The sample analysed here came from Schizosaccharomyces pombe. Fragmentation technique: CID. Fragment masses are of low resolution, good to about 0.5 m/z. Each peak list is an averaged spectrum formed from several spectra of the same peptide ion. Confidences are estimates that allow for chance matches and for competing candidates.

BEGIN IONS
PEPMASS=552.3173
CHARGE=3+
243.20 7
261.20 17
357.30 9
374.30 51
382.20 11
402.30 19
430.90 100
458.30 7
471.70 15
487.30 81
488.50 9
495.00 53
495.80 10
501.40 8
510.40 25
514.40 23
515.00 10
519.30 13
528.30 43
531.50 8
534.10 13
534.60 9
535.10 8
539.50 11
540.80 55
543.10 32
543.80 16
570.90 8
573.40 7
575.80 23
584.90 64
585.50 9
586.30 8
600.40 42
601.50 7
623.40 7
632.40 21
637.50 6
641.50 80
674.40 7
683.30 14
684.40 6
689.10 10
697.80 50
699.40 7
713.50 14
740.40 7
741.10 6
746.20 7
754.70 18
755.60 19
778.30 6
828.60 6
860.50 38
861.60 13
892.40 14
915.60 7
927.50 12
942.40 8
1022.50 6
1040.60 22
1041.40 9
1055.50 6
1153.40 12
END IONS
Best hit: KGGPGITESDLLIINK (99%)
PTMs: none | Elemental formula: C73H127N19O24 | Share of listed intensity explained: 48% | Bonds covered: 8 of 15 | Source protein: Uncharacterized urease accessory protein ureG-like (SPCPB16A4.05c, Q96WV0) | Taxon: Schizosaccharomyces pombe
Ions assigned:
261.20	y2
357.30	y3-NH3 or y6++
374.30	y3
458.30	y8++
471.70	b10++
487.30	y4
510.40	b6
519.30	b11-H2O++
528.30	b11++
573.40	y10++
575.80	b12-H2O++
584.90	b12++
600.40	y5
601.50	y5 iso1
632.40	b13-H2O++
641.50	b13++
689.10	b14-H2O++
697.80	b14++
713.50	y6
740.40	b8
828.60	y7
915.60	y8
942.40	b10
1055.50	b11